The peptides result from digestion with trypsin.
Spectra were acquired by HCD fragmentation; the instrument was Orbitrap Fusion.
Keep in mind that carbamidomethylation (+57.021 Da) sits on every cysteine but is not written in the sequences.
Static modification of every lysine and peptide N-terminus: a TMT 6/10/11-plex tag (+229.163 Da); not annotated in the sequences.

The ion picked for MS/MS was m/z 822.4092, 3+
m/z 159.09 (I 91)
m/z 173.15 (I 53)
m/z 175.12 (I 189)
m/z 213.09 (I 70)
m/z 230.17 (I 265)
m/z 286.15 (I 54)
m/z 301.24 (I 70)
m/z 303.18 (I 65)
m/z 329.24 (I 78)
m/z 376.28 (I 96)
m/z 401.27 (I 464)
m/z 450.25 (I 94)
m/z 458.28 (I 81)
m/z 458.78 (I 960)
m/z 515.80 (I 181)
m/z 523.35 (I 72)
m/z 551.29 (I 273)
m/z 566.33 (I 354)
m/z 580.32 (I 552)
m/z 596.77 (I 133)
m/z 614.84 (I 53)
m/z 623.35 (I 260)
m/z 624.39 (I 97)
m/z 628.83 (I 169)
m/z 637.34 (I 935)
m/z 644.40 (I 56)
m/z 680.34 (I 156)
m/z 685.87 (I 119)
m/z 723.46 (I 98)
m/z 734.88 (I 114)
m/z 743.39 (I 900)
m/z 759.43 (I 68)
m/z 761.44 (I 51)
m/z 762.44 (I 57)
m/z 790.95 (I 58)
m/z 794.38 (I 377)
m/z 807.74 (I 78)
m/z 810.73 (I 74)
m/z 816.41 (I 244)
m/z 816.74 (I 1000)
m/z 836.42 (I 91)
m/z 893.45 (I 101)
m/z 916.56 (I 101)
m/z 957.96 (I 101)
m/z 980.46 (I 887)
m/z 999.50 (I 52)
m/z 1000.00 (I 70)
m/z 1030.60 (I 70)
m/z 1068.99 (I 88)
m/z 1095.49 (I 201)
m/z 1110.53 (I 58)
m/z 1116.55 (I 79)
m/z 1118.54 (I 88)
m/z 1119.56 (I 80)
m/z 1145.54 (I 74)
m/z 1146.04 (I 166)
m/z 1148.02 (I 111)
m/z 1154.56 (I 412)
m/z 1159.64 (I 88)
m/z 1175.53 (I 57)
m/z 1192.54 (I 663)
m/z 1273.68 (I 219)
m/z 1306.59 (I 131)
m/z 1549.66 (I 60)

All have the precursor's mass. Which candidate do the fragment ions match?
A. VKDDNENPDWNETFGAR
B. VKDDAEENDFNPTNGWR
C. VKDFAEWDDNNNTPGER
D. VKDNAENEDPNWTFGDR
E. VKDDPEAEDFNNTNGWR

Answer: A, VKDDNENPDWNETFGAR. Count of matched b and y ions: 29 for A, 9 for B, 5 for C, 6 for D and 8 for E.

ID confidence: very high
Fragment annotation: y1 (175.12), y3 (303.18), y4 (450.25), y5 (551.29), y6 (680.34), y7 (794.38), y8 (980.46), y9 (1095.49), y10 (1192.54), y10++ (596.77), y11 (1306.59), y13 (1549.66), y16++ (1068.99), b1 (329.24), b3++ (401.27), b4 (916.56), b4++ (458.78), b5 (1030.60), b5++ (515.80), b6 (1159.64), b6++ (580.32), b7 (1273.68), b7++ (637.34), b8++ (685.87), b9++ (743.39), b10++ (836.42), b11++ (893.45), b12++ (957.96), b15++ (1110.53), y3-NH3 (286.15), b7-NH3++ (628.83), b9-NH3++ (734.88), a1 (301.24), prec-H2O+++ (816.41), prec-NH3+++ (816.74), internal PD (213.09), Imm-W (159.09), tag ion (230.17)